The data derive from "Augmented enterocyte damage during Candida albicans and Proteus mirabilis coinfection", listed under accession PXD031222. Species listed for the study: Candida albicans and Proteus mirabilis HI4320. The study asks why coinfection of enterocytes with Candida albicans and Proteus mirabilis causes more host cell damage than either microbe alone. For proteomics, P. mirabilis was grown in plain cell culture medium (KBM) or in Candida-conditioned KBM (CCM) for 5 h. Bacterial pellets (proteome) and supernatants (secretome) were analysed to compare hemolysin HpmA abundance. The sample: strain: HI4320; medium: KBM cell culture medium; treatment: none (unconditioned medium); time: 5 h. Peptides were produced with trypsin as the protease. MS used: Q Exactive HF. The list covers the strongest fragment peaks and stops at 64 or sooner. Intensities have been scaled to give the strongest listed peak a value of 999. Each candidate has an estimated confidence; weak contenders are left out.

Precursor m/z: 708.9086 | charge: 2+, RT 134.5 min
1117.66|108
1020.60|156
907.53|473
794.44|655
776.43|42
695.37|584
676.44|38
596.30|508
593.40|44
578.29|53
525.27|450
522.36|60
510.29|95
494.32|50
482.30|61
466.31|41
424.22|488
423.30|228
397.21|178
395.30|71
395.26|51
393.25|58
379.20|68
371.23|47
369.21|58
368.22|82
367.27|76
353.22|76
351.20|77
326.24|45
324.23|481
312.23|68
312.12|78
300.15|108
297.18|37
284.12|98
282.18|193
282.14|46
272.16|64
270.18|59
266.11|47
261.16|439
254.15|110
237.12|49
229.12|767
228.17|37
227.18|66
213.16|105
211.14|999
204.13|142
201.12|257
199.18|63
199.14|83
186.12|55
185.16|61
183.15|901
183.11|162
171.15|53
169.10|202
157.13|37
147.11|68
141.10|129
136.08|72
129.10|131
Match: LDAPLIVVATYGGK (confidence 99%)
Modified residues: none
Molecular formula: C66H109N15O19
Theoretical neutral mass: 1415.8024 Da
Precursor error: +0.2 ppm
Intensity explained: 90%
Protein: Pyruvate kinase (pykF, B4EWN5)
Protein positions: 369-382
Species: Proteus mirabilis
Stretches of unproven order: L1-D2
Ion assignments:
1117.66|108 = y11
1020.60|156 = y10
907.53|473 = y9
794.44|655 = y8
776.43|42 = y8-H2O
695.37|584 = y7
676.44|38 = n/a
596.30|508 = y6
593.40|44 = internal-PLIVVA
578.29|53 = y6-H2O
525.27|450 = y5
522.36|60 = internal-PLIVV
510.29|95 = b5
494.32|50 = n/a
482.30|61 = a5
466.31|41 = n/a
424.22|488 = y4
423.30|228 = internal-PLIV
397.21|178 = b4
395.30|71 = n/a
395.26|51 = internal-APLI
393.25|58 = n/a
379.20|68 = b4-H2O
371.23|47 = internal-VVAT
369.21|58 = a4
368.22|82 = n/a
367.27|76 = n/a
353.22|76 = n/a
351.20|77 = n/a
326.24|45 = internal-LIV
324.23|481 = internal-PLI
312.23|68 = internal-IVV
312.12|78 = n/a
300.15|108 = b3
297.18|37 = n/a
284.12|98 = internal-DAP
282.18|193 = internal-APL
282.14|46 = b3-H2O
272.16|64 = a3
270.18|59 = internal-VVA
266.11|47 = n/a
261.16|439 = y3
254.15|110 = n/a
237.12|49 = n/a
229.12|767 = b2
228.17|37 = n/a
227.18|66 = internal-LI
213.16|105 = internal-IV
211.14|999 = internal-PL
204.13|142 = y2
201.12|257 = a2
199.18|63 = internal-LI-CO
199.14|83 = internal-VV
186.12|55 = y2-H2O
185.16|61 = internal-IV-CO
183.15|901 = internal-PL-CO
183.11|162 = n/a
171.15|53 = internal-VV-CO
169.10|202 = internal-AP
157.13|37 = n/a
147.11|68 = y1
141.10|129 = internal-AP-CO
136.08|72 = Y immonium
129.10|131 = y1-H2O